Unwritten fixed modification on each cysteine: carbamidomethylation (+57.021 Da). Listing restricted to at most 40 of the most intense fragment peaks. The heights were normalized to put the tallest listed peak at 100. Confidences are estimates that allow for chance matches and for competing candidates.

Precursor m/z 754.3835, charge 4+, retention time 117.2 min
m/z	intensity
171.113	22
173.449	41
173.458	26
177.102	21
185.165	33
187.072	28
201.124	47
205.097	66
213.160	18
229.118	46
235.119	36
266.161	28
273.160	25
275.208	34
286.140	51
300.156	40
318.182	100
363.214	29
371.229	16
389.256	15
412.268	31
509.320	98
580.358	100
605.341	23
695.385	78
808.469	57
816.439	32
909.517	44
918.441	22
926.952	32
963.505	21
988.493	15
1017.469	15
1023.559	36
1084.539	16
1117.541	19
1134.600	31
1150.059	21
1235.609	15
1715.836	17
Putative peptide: FGIVEGLMTTIHAYTNDQNTLDAPHKK (secure)
Chemical formula: C133H208N36O42S | Calculated mass: 3013.4968 Da | Mass error: +2.7 ppm | Matched intensity: 82% | Protein: Glyceraldehyde-3-phosphate dehydrogenase (gap, D5RAR0) | Order not fixed by the main ion series: F1-G2, V4-L7, T9-I11, A13-Q18
Peak assignments:
m/z 275.208: y_2
m/z 412.268: y_3
m/z 509.320: y_4
m/z 580.358: y_5
m/z 695.385: y_6
m/z 808.469: y_7
m/z 909.517: y_8
m/z 1023.559: y_9
m/z 1715.836: y_15
m/z 926.952: y_16^2
m/z 1084.539: y_19^2
m/z 1150.059: y_20^2
m/z 205.097: b_2
m/z 318.182: b_3
m/z 1134.600: y_10-NH3
m/z 918.441: y_16-NH3^2
m/z 177.102: a_2
m/z 171.113: int. GI
m/z 185.165: int. IV-CO
m/z 187.072: int. EG
m/z 201.124: int. VE-CO
m/z 213.160: int. IV
m/z 229.118: int. VE
m/z 235.119: int. PH
m/z 266.161: int. HK
m/z 286.140: int. VEG
m/z 300.156: int. EGL
m/z 363.214: int. PHK

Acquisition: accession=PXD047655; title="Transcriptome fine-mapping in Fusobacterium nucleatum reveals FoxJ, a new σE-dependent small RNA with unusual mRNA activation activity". Taxon: Fusobacterium nucleatum subsp. nucleatum ATCC 23726. Conditions of this sample: strain: ATCC 23726; material: cells; genome: NZ_CP028109.1. The digesting enzyme was trypsin. Instrument: Orbitrap Fusion; fragmentation: HCD.